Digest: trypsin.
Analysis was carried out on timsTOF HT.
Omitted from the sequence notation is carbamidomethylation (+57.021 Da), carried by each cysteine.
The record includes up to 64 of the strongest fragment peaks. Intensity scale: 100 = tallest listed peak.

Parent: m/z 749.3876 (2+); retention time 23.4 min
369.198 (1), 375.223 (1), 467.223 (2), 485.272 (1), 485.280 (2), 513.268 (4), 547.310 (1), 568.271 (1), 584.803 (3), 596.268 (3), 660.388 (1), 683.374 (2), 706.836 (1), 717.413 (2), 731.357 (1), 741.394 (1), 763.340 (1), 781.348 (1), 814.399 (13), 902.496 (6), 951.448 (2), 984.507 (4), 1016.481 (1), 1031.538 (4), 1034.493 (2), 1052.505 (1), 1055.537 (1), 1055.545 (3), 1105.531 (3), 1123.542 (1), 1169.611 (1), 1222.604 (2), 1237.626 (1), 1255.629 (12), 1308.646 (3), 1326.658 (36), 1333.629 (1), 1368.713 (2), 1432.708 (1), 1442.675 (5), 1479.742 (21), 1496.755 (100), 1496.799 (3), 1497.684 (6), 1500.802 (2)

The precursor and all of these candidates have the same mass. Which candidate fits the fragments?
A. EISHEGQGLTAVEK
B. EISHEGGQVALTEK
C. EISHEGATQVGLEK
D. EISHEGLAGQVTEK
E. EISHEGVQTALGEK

A: EISHEGQGLTAVEK.

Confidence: almost certain, 99%
Ion assignments: 375.223 y3; 547.310 y5; 660.388 y6; 717.413 y7; 902.496 y9; 1031.538 y10; 584.803 y11++; 1255.629 y12; 1368.713 y13; 467.223 b4; 596.268 b5; 781.348 b7; 951.448 b9; 1052.505 b10; 1123.542 b11; 1222.604 b12; 1237.626 y12-H2O; 763.340 b7-H2O; 1034.493 b10-H2O; 1105.531 b11-H2O; 1333.629 b13-H2O; 568.271 a5